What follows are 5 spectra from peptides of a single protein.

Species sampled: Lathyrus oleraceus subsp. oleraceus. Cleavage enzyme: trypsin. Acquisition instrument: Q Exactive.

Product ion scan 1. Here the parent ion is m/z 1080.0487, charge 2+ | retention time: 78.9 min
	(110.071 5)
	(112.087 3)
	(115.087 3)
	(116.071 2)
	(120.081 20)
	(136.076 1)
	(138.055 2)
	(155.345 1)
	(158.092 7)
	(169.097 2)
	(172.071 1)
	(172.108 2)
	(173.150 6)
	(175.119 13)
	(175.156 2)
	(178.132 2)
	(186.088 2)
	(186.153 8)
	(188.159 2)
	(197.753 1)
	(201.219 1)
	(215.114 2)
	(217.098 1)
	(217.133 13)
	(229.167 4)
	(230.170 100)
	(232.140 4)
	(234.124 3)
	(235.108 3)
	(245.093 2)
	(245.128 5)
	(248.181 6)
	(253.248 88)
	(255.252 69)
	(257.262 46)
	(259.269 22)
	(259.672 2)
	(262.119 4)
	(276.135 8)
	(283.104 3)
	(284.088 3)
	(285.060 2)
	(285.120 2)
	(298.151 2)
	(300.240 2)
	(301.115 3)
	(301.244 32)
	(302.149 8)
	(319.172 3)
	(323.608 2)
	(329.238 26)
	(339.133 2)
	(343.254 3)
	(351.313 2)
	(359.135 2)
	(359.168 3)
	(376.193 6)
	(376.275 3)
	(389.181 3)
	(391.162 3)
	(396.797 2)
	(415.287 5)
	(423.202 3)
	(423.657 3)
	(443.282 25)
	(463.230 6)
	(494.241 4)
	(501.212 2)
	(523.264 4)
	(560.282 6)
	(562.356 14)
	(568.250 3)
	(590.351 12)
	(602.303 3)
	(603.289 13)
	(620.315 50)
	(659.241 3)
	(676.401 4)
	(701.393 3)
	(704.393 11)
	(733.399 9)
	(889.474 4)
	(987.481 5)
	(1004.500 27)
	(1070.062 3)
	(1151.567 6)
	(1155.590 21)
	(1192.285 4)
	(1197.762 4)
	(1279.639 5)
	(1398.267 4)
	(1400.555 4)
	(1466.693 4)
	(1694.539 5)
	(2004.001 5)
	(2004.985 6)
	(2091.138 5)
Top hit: (tmt)-VNFNGQDFQFIPFGSGR (secure, 99%)
Fragment matches: 112.087 = immonium R-NH3, 120.081 = immonium F, 158.092 = y1-NH3, 175.119 = y1, 215.114 = y2-NH3, 230.170 = whole tag, 232.140 = y2, 301.115 = internal-GQD, 301.244 = a1, 302.149 = y3-NH3, 319.172 = y3, 329.238 = b1, 359.168 = y4-NH3, 376.193 = y4, 389.181 = internal-PFGS, 391.162 = internal-QDF, 415.287 = a2, 423.202 = internal-FQF, 443.282 = b2, 523.264 = y5, 562.356 = a3, 590.351 = b3, 602.303 = y6-H2O, 603.289 = y6-NH3, 620.315 = y6, 676.401 = a4, 704.393 = b4, 733.399 = y7, 889.474 = b6, 987.481 = b7-NH3, 1004.500 = b7, 1151.567 = b8, 1155.590 = y10

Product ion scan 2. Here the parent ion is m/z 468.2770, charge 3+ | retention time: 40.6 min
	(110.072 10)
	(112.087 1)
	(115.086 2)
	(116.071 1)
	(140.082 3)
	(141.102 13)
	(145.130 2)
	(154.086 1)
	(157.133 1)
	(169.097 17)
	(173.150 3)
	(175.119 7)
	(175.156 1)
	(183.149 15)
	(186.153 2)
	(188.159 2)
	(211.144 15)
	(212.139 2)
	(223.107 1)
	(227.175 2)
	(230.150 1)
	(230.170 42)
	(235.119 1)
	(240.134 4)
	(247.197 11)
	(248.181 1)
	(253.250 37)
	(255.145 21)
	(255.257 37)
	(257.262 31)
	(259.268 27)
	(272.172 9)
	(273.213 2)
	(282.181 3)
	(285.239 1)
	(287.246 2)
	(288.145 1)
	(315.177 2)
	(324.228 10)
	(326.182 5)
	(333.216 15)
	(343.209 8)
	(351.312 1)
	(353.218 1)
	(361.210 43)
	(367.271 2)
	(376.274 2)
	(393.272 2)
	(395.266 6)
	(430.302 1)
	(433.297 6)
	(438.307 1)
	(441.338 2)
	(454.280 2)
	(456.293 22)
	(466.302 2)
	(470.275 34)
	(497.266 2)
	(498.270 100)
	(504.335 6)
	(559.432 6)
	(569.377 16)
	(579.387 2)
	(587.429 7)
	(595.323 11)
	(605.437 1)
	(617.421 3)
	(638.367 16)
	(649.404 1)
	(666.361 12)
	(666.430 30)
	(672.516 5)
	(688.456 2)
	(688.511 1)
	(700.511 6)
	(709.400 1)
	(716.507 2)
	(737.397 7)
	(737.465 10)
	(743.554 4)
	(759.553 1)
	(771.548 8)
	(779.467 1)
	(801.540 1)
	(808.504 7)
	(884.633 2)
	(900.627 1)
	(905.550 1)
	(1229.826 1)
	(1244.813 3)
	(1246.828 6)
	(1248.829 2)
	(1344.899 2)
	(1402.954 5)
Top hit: (tmt)-MHPAAPLLAPR (secure, 99%)
Fragment matches: 110.072 = immonium H, 112.087 = immonium R-NH3, 141.102 = internal-PA-CO, 169.097 = internal-PA, 175.119 = y1, 183.149 = internal-PL-CO, 211.144 = internal-PL, 227.175 = internal-LL, 230.170 = whole tag, 235.119 = internal-HP, 240.134 = internal-PAA, 255.145 = y2-NH3, 272.172 = y2, 282.181 = internal-APL, 324.228 = internal-PLL, 326.182 = y3-NH3, 333.216 = a1, 343.209 = y3, 353.218 = internal-AAPL, 361.210 = b1, 395.266 = internal-APLL, 456.293 = y4, 470.275 = a2, 498.270 = b2, 569.377 = y5, 595.323 = b3, 638.367 = a4, 649.404 = y6-NH3, 666.361 = b4, 666.430 = y6, 709.400 = a5, 737.397 = b5, 737.465 = y7, 808.504 = y8, 905.550 = y9

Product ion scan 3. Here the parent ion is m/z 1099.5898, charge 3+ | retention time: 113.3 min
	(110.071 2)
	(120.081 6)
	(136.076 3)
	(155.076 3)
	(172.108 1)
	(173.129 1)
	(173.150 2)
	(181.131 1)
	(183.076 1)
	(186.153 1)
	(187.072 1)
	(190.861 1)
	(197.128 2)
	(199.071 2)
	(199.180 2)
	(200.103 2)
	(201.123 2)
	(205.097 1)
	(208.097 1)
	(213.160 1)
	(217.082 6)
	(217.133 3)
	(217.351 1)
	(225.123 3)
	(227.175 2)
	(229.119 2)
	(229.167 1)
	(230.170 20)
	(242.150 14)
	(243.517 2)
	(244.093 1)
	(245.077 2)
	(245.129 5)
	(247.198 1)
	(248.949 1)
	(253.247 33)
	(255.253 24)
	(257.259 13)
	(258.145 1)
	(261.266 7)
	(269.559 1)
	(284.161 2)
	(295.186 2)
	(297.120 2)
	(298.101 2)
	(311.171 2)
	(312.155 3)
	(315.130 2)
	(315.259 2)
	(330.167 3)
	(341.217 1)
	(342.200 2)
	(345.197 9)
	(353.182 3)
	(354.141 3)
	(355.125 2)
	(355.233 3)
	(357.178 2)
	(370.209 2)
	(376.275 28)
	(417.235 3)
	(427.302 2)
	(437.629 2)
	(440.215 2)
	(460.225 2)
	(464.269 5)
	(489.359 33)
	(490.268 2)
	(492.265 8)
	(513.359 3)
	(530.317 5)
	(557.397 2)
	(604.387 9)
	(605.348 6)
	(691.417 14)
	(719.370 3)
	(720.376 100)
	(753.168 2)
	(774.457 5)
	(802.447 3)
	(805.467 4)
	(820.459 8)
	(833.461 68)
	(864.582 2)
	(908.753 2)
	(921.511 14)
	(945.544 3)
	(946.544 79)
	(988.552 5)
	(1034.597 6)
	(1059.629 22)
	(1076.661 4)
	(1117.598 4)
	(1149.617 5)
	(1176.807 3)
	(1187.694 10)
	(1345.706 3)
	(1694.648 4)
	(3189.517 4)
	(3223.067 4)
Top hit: (tmt)-DFLDILLQLQADGLSEFDLTESDLK(tmt) (secure, 99%)
Fragment matches: 120.081 = immonium F, 172.108 = internal-QA-CO, 173.129 = internal-LS-CO, 187.072 = internal-AD, 199.071 = internal-SE-H2O, 199.180 = internal-IL-CO, 200.103 = internal-QA, 201.123 = internal-LS, 217.082 = internal-SE, 227.175 = internal-IL, 229.119 = internal-LD, 230.170 = whole tag, 242.150 = internal-LQ, 244.093 = internal-ADG, 258.145 = internal-GLS, 312.155 = internal-LSE-H2O, 315.130 = internal-QAD, 330.167 = internal-LSE, 342.200 = internal-LDI, 345.197 = b1, 355.233 = internal-LLQ, 357.178 = internal-ADGL, 370.209 = internal-QLQ, 376.275 = y1, 464.269 = a2, 489.359 = y2, 492.265 = b2, 604.387 = y3, 605.348 = b3, 691.417 = y4, 720.376 = b4, 802.447 = y5-H2O, 805.467 = a5, 820.459 = y5, 833.461 = b5, 921.511 = y6, 946.544 = b6, 1034.597 = y7, 1059.629 = b7, 1149.617 = y8, 1187.694 = b8

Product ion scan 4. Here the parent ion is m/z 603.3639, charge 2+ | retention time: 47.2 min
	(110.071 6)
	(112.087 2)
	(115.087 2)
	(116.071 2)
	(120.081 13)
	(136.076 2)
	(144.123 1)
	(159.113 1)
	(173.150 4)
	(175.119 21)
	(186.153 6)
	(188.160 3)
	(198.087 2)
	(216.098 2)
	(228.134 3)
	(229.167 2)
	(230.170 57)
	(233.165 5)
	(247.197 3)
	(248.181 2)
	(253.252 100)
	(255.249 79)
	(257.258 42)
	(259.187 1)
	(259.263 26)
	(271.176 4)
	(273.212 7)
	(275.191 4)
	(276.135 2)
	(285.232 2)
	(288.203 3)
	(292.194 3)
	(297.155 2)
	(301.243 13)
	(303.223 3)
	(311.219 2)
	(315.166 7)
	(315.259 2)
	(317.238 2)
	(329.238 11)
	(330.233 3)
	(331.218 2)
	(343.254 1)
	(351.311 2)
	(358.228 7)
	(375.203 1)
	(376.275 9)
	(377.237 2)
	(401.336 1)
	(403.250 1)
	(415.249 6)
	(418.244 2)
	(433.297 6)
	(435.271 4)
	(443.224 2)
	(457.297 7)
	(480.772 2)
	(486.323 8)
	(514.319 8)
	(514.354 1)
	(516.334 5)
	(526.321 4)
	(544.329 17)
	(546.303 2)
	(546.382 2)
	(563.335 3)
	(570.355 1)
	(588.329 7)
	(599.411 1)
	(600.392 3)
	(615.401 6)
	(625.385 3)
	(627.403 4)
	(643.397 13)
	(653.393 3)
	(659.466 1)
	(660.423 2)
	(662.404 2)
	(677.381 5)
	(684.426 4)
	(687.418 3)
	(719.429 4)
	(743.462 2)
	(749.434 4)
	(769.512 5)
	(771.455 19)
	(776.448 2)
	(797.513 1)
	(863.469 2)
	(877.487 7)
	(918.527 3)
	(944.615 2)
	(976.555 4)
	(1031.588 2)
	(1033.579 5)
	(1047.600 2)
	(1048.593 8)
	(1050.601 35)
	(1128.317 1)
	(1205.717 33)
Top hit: (tmt)-VQSVQFIR (secure, 99%)
Fragment matches: 112.087 = immonium R-NH3, 120.081 = immonium F, 175.119 = y1, 230.170 = whole tag, 271.176 = y2-NH3, 288.203 = y2, 297.155 = internal-QSV-H2O, 301.243 = a1, 315.166 = internal-QSV, 329.238 = b1, 375.203 = internal-VQF, 418.244 = y3-NH3, 435.271 = y3, 443.224 = internal-QSVQ, 457.297 = b2, 516.334 = a3, 526.321 = b3-H2O, 544.329 = b3, 546.303 = y4-NH3, 563.335 = y4, 615.401 = a4, 625.385 = b4-H2O, 643.397 = b4, 662.404 = y5, 743.462 = a5, 749.434 = y6, 771.455 = b5, 877.487 = y7, 918.527 = b6, 1205.717 = p

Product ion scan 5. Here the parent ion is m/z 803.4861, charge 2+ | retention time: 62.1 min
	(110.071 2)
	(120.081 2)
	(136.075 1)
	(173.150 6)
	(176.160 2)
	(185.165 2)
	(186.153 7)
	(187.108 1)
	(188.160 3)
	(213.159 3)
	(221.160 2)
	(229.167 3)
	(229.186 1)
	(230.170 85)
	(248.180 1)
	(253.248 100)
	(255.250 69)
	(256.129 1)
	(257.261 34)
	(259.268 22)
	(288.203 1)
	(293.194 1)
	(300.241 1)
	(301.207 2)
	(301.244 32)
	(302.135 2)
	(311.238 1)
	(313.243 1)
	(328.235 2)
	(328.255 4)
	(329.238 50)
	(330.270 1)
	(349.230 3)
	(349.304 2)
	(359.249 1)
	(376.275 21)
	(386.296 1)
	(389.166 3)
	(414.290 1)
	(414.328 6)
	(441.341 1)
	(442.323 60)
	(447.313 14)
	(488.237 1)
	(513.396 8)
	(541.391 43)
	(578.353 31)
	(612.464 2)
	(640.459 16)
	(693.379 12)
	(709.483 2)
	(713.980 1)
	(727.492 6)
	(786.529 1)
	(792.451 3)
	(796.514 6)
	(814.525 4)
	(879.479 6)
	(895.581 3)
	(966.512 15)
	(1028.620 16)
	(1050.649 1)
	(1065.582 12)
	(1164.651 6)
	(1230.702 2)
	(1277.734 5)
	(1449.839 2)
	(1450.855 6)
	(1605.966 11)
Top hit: (tmt)-VLVVSSVDMAK(tmt) (secure, 99%)
Fragment matches: 185.165 = internal-LV-CO, 187.108 = internal-VS, 213.159 = internal-LV, 230.170 = whole tag, 301.244 = a1, 302.135 = internal-SVD, 329.238 = b1, 359.249 = y1-NH3, 376.275 = y1, 389.166 = internal-SSVD, 414.328 = a2, 442.323 = b2, 447.313 = y2, 513.396 = a3, 541.391 = b3, 578.353 = y3, 612.464 = a4, 640.459 = b4, 693.379 = y4, 709.483 = b5-H2O, 727.492 = b5, 786.529 = a6, 792.451 = y5, 796.514 = b6-H2O, 814.525 = b6, 879.479 = y6, 895.581 = b7-H2O, 966.512 = y7, 1028.620 = b8, 1065.582 = y8, 1164.651 = y9, 1230.702 = b10, 1277.734 = y10, 1605.966 = p

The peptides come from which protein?
Cytochrome P450 71A1 (KIW84_053466, A0A9D4WSV0, Pisum sativum).

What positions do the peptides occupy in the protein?
VLVVSSVDMAK (15-25), VQSVQFIR (80-87), DFLDILLQLQADGLSEFDLTESDLK (206-230), MHPAAPLLAPR (300-310), VNFNGQDFQFIPFGSGR (359-375).

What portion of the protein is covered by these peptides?
Residue count: 72 covered of 442 total (16%).